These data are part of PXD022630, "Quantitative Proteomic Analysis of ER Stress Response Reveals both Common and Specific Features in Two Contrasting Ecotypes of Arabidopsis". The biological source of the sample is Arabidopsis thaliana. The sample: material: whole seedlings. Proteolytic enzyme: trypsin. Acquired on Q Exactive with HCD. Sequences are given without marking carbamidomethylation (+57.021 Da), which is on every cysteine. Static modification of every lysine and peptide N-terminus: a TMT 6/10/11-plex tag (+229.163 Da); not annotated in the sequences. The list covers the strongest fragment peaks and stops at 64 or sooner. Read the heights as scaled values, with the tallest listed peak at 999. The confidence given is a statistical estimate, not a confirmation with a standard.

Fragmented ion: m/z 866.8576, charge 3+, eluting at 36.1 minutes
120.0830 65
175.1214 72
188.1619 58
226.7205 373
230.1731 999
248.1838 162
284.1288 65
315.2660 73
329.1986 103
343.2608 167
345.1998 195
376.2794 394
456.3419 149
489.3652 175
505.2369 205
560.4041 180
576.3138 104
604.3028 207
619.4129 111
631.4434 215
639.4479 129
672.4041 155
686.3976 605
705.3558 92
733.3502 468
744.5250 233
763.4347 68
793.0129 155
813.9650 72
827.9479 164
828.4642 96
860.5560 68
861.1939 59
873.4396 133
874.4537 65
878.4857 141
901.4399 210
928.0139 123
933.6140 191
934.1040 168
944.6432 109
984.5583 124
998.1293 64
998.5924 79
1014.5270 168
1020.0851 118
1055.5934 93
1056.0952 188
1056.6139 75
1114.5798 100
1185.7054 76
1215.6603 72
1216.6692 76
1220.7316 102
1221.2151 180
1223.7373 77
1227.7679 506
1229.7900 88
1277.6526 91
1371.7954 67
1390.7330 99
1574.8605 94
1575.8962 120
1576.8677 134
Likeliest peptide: DCVEPAIKPGETVLAAIK
Probability correct: 0.99
Modifications: only the fixed ones; Chemical formula: C108[13C]12H203N24[15N]3O33S; Calculated monoisotopic mass: 2597.5071 Da; Precursor mass error: +16.9 ppm; Share of listed intensity explained: 70%; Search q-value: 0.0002; Stretches of unproven order: P5-A6, P9-G10
Identified fragments:
- 230.17: whole tag
- 686.40: b8^2+
- 1227.77: y10
- 733.35: b4
- 376.28: y1
- 744.53: y5
- 631.44: y4
- 901.44: b6
- 604.30: b3
- 505.24: b2
- 345.20: b1
- 933.61: y14^2+
- 1056.10: b16^2+ isotope
- 560.40: y3
- 489.37: y2
- 934.10: y14^2+ isotope
- 1014.53: b7
- 827.95: b11^2+
- 793.01: y11^2+
- 878.49: b12^2+
- 873.44: a6
- 639.45: int. PAIK
- 984.56: b14^2+
- 928.01: b13^2+
- 1020.09: b15^2+
- 944.64: y7
- 576.31: a3
- 1055.59: b16^2+
- 705.36: a4
- 1056.61: b16^2+ 2nd isotope
- 763.43: b10^2+
- 1371.80: b8
- 284.13: int. PGE
- 874.45: a6 isotope
- 998.13: y15^2+
- 861.19: precursor-NH3^3+